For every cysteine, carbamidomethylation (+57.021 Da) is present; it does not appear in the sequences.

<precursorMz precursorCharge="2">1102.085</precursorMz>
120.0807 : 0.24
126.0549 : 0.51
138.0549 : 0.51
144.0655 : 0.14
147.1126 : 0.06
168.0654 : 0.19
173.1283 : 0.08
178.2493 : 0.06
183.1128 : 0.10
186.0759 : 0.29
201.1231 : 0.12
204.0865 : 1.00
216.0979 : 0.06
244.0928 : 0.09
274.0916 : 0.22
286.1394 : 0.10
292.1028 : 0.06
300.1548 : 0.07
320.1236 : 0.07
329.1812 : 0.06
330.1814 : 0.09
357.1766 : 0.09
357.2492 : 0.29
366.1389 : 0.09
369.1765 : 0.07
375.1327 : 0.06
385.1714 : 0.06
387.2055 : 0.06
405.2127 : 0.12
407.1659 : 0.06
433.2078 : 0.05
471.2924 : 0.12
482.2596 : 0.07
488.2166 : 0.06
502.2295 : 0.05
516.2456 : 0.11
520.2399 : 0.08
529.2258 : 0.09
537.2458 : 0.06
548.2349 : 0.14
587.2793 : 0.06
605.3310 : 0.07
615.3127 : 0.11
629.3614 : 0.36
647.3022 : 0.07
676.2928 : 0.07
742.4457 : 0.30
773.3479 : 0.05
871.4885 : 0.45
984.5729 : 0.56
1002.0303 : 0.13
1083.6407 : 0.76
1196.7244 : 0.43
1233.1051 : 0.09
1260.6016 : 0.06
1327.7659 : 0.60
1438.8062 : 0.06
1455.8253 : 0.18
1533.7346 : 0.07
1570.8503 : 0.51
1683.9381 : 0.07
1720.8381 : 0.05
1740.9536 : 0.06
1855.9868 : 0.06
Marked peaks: y1 +K = 147.1126, y3 +PL = 357.2492, y4 +N = 471.2924, y6 +GT = 629.3614, y7 +L = 742.4457, y8 +E = 871.4885, y9 +I = 984.5729, y10 +V = 1083.6407, y11 +I = 1196.7244, y12 +M = 1327.7659, y13 +Q = 1455.8253, y14 +N(+0.98) = 1570.8503, y15 +L = 1683.9381, y16 +G = 1740.9536, y17 +N(+0.98) = 1855.9868, y18^2+ +F = 1002.0303, b2 +VT = 201.1231, b5 +FN(+0.98)G = 520.2399, y13-17 = 1438.8062, b2-18 = 183.1128, b3-18 = 330.1814, b5-18 = 502.2295, b6-18 = 615.3127, a2 = 173.1283, internal TN = 216.0979, internal N(+0.98)Q = 244.0928, internal N(+0.98)GL = 286.1394, internal ELG = 300.1548, internal FN(+0.98)G = 320.1236, internal LN(+0.98)Q = 357.1766, internal N(+0.98)QM = 375.1327, internal FN(+0.98)GL = 433.2078, internal LN(+0.98)QM = 488.2166, imm F = 120.0807
Match: VTFN(+0.98)GLN(+0.98)QMIVIELGTNPLK
Estimated probability: 98%
Close rivals: n/a
Formula: C99H163N23O31S
Bonds covered: 16 of 19
Organism: Homo sapiens

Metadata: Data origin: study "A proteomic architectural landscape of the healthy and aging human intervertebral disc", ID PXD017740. Taxon: Homo sapiens. Conditions of this sample: material: intervertebral disc; extract: 4M guanidine hydrochloride extract, tryptic peptides; fraction: high pH reversed-phase fraction 2. Digestion of the proteins employed trypsin. The instrument was Orbitrap Fusion Lumos, and the fragmentation method was HCD.